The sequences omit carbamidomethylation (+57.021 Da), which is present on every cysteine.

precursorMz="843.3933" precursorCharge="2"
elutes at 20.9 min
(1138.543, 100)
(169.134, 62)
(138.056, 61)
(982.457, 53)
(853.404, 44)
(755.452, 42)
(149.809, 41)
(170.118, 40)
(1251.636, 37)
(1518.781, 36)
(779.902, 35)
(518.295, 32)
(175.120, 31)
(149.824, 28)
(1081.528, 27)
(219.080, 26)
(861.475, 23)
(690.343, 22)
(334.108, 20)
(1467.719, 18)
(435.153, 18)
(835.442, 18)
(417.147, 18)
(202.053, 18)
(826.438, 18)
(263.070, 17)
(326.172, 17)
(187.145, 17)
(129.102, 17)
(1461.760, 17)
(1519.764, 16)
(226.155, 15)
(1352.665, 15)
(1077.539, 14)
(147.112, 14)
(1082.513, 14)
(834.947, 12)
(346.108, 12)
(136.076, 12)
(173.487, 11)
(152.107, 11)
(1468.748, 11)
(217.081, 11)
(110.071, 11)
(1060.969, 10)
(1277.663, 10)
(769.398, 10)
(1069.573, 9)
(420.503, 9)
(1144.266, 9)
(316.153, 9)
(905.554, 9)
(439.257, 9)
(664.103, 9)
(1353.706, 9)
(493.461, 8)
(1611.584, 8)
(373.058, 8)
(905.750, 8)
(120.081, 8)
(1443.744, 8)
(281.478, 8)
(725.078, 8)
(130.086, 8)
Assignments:
  1138.543 y9
  982.457 y7
  853.404 y6
  1251.636 y10
  518.295 y3
  175.120 y1
  1081.528 y8
  219.080 b2
  690.343 y5
  334.108 b3
  1467.719 y12
  435.153 b4
  417.147 b4-H2O
  1352.665 y11
  136.076 Imm-Y
Proposed peptide: AM[Oxidation]DTLGVEYGDK[hydroxyisobutyryl]ER
Confidence in the match: good, 90%
Mass error: +6.3 ppm; Share of listed intensity explained: 36%; Bonds covered: 10 of 13; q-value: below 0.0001; Source protein: Guanine nucleotide-binding protein G(o) subunit alpha (Gnao1, P18872); Position in protein: 87-100; Species: Mus musculus; Measured neutral mass: 1684.772 Da; Order not fixed by the main ion series: A1-M2, G10-D11, K12-E13

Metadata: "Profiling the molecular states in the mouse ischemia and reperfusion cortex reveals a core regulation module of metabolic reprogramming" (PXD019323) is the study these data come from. The biological material was derived from Mus musculus. The peptides come from proteins digested with trypsin. Acquired on Q Exactive Plus with HCD.